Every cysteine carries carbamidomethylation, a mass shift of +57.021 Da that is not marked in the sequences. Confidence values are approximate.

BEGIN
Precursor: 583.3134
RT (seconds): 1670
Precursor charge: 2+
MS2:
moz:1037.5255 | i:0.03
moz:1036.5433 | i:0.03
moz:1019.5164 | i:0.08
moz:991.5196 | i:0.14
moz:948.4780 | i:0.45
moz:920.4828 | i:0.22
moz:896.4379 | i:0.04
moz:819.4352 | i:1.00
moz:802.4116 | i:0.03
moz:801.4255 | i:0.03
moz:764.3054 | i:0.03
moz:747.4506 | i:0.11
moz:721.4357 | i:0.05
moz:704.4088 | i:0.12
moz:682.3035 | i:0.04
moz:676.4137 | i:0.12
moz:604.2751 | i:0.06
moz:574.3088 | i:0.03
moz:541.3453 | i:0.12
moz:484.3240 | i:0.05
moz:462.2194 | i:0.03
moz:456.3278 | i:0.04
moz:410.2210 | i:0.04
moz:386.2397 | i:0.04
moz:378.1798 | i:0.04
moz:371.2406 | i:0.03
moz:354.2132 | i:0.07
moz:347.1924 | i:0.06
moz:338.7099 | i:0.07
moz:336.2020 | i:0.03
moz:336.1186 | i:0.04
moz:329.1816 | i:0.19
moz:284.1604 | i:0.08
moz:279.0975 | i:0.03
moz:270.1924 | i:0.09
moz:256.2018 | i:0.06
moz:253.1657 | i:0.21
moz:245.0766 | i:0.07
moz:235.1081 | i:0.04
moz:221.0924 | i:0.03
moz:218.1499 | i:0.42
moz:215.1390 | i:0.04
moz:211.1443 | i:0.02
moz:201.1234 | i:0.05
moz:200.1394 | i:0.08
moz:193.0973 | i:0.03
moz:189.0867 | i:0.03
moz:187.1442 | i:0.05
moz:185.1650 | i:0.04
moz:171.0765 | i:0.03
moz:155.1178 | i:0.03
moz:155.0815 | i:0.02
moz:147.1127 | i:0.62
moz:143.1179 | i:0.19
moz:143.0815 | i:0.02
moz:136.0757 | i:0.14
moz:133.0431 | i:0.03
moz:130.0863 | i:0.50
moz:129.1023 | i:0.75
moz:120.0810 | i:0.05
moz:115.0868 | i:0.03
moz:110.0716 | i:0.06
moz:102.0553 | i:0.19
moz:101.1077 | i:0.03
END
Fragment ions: {"y1 +K": 147.1127, "y2 +A": 218.1499, "y3 +E": 347.1924, "y4 +D": 462.2194, "y6 +GY": 682.3035, "y8 +TL": 896.4379, "b2 +LR": 270.1924, "b3 +T": 371.2406, "b4 +L": 484.3240, "b5 +G": 541.3453, "b6 +Y": 704.4088, "b7 +D": 819.4352, "b7²⁺": 410.2210, "b8 +E": 948.4780, "b9 +A": 1019.5164, "y1-H2O": 129.1023, "y1-NH3": 130.0863, "y2-H2O": 200.1394, "y2-NH3": 201.1234, "y3-H2O": 329.1816, "b2-NH3": 253.1657, "b3-NH3": 354.2132, "b7-H2O": 801.4255, "b7-NH3": 802.4116, "a4": 456.3278, "a6": 676.4137, "a8": 920.4828, "a9": 991.5196, "parent-H2O²⁺": 574.3088, "int. TL-CO": 187.1442, "int. GY-CO": 193.0973, "int. TL": 215.1390, "int. GY": 221.0924, "int. DE": 245.0766, "int. YD": 279.0975, "int. GYD": 336.1186, "imm. K": 101.1077, "imm. E": 102.0553, "imm. Y": 136.0757}
Top candidate: LRTLGYDEAK
Match confidence: almost certain, 99%
Modified residues: none; Formula: C51H84N14O17; Precursor mass error: -1.4 ppm; Intensity explained: 84%; Cleavages seen: 8 of 9; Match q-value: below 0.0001; Residues whose order the peaks leave open: L1-R2

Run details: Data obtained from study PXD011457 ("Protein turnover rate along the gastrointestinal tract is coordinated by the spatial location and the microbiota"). The sample was sourced from Mus musculus. Conditions of this sample: fraction: SAX fraction pH 11. The protein sample was treated with trypsin for digestion. The method of fragmentation was HCD.